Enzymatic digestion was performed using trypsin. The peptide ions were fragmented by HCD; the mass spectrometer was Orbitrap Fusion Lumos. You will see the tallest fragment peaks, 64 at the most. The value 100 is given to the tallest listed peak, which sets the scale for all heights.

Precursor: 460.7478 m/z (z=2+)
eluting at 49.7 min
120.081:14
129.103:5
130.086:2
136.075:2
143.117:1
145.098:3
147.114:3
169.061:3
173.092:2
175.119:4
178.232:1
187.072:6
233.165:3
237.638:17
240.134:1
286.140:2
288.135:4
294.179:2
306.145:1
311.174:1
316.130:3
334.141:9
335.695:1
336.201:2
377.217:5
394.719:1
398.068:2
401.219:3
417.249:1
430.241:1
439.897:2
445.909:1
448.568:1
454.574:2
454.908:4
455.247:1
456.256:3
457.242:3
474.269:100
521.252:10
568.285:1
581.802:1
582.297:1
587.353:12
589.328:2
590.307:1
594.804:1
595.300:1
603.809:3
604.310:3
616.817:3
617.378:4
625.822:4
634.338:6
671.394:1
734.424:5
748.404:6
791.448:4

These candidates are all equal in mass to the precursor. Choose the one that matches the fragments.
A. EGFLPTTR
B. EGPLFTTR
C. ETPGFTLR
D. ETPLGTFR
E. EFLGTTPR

(A)
A count of matched b and y ions gives 10 for A, 5 for B, 2 for C, 2 for D and 4 for E.

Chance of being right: 0.99
Labelled peaks:
mz,ion
120.081,immonium F
169.061,b2-18
175.119,y1
187.072,b2
237.638,y4(2+)
294.179,y5(2+)
306.145,a3
316.130,b3-18
334.141,b3
377.217,y3
456.256,y4-18
457.242,y4-17
474.269,y4
587.353,y5
734.424,y6
791.448,y7